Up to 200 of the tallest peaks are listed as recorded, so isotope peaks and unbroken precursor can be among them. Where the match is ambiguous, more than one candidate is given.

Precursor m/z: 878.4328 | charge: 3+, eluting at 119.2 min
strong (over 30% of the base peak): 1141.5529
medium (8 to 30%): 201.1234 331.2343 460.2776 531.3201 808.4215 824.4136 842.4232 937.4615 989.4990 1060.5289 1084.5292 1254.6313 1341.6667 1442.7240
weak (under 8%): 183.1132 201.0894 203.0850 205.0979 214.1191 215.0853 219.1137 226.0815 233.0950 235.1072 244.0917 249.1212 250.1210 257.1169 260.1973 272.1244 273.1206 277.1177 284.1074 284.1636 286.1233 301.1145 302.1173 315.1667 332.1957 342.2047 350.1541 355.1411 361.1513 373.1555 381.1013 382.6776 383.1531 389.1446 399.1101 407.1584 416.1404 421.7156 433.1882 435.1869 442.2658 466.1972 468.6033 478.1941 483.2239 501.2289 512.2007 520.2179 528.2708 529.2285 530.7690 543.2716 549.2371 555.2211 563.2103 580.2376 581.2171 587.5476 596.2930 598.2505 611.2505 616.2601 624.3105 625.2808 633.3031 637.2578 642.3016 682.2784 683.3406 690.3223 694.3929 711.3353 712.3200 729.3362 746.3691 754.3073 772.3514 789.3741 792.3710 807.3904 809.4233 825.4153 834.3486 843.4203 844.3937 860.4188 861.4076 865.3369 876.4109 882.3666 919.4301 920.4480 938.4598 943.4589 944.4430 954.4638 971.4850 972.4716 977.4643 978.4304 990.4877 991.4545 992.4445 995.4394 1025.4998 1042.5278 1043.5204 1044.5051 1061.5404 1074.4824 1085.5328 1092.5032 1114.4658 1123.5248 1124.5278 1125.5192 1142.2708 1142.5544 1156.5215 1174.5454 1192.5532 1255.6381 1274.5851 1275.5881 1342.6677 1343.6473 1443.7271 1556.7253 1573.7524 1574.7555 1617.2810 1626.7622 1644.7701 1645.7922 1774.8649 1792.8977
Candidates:
* TVNGEDILFAMTSLGFENYAEALK | 0.99
PTMs: none
Formula: C118H181N27O39S
Error: +1.3 ppm
Bonds covered: 19 of 23
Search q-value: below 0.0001
Source protein: Transcription factor CBF/NF-Y/archaeal histone domain-containing protein (SMACR_04862, A0A8S8ZU11)
Location: 103-126
Organism: Sordaria macrospora
Measured neutral mass: 2632.277 Da
Order not shown by the fragments: T1-V2, G4-E5, N18-Y19, L23-K24
Annotation: b2-18 (183.1132) | b2 (201.1234) | int(AM) (203.0850) | int(GF) (205.0979) | int(VN) (214.1191) | int(MT-18) (215.0853) | int(FA) (219.1137) | int(EN-18) (226.0815) | int(MT) (233.0950) | int(YA) (235.1072) | int(EN) (244.0917) | int(FE-28) (249.1212) | y2 (260.1973) | int(AEA) (272.1244) | int(FE) (277.1177) | int(NGE) (301.1145) | int(NGE)+i (302.1173) | b3 (315.1667) | y3 (331.2343) | int(LFA) (332.1957) | int(DIL) (342.2047) | int(FAM) (350.1541) | int(ENY-18) (389.1446) | int(ENY) (407.1584) | int(NGED) (416.1404) | int(YAEA) (435.1869) | y4-18 (442.2658) | y4 (460.2776) | int(ENYA) (478.1941) | b5-18 (483.2239) | b5 (501.2289) | y5 (531.3201) | b6-18 (598.2505) | b6 (616.2601) | b7-18 (711.3353) | b7-17 (712.3200) | b7 (729.3362) | y7 (808.4215) | y7+i (809.4233) | b8-18 (824.4136) | b8-18+i (825.4153) | b8 (842.4232) | b8+i (843.4203) | y8-17 (920.4480) | y8 (937.4615) | y8+i (938.4598) | b9-18 (971.4850) | b9-17 (972.4716) | b9 (989.4990) | b10-18 (1042.5278) | b10 (1060.5289) | b10+i (1061.5404) | y9 (1084.5292) | y9+i (1085.5328) | y10 (1141.5529) | y10+i (1142.5544) | b11-17 (1174.5454) | y11 (1254.6313) | y11+i (1255.6381) | y12 (1341.6667) | y12+i (1342.6677) | y13 (1442.7240) | y13+i (1443.7271) | y14-17 (1556.7253) | y14 (1573.7524) | y14+i (1574.7555) | y15-18 (1626.7622) | y15 (1644.7701)

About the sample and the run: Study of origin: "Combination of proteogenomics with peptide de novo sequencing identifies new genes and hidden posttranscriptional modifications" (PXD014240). Sample: Sordaria macrospora. Digestion protease: trypsin.